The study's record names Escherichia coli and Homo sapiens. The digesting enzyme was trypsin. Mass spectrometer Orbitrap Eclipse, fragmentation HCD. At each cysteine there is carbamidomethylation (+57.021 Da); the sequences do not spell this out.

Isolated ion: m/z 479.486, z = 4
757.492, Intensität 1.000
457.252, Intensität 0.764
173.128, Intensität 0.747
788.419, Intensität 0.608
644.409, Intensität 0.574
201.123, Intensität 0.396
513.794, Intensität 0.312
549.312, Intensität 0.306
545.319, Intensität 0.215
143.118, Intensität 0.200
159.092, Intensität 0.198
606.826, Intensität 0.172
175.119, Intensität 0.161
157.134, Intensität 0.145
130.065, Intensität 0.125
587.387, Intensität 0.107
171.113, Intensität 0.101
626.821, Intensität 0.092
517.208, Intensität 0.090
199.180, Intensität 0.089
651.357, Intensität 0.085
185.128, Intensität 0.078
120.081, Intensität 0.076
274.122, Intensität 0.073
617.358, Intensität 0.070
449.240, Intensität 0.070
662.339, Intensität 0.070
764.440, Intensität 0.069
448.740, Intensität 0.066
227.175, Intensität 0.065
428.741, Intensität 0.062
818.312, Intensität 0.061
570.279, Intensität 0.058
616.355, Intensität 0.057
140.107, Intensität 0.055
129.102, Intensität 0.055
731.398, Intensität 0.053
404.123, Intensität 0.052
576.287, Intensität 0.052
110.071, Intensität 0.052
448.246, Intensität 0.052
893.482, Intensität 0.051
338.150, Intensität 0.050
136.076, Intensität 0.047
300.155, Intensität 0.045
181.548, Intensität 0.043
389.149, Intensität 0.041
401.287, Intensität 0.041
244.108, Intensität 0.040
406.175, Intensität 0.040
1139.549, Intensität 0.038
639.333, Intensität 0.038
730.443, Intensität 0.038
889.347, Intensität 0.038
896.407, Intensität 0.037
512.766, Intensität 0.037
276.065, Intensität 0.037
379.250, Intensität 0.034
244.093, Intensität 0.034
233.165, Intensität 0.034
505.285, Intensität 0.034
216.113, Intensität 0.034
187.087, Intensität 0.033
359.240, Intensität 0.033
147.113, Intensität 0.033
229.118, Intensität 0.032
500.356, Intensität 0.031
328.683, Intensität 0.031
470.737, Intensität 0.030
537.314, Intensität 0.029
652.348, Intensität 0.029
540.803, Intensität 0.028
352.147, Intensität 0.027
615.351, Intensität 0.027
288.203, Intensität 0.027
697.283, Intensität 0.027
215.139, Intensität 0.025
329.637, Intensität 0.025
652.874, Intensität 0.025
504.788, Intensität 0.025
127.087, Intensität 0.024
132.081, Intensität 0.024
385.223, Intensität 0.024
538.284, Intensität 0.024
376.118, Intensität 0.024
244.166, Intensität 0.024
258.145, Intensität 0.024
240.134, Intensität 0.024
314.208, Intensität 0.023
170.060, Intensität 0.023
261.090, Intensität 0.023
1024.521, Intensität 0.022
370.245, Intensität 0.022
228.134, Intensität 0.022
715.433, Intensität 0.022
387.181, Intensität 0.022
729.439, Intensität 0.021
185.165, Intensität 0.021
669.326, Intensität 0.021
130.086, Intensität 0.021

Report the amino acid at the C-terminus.
R (arginine).

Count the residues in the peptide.
The peptide is 16 residues long.

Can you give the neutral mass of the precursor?
Take the m/z, subtract 1.00728, multiply what remains by 4, and you get 1913.915 Da.

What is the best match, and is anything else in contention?
ICDQWDALGSLTHSRR, 99%

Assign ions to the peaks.
- 457.25: y8²⁺
- 513.79: y9²⁺
- 549.31: y10²⁺
- 159.09: imm(W)
- 606.83: y11²⁺
- 175.12: y1
- 517.21: b4
- 274.12: b2
- 449.24: y8-NH3²⁺ M+1
- 448.74: y8-NH3²⁺
- 428.74: y7²⁺
- 818.31: b6
- 404.12: int. CDQ
- 110.07: imm(H)
- 448.25: y8-H2O²⁺
- 300.16: int. DAL
- 389.15: b3
- 639.33: y5-NH3
- 889.35: b7
- 505.29: y9-NH3²⁺
- 328.68: y5²⁺
- 540.80: y10-NH3²⁺
- 504.79: y9-H2O²⁺
- 385.22: y6²⁺
- 538.28: y4-NH3
- 258.15: int. LGS
- 240.13: int. LGS-H2O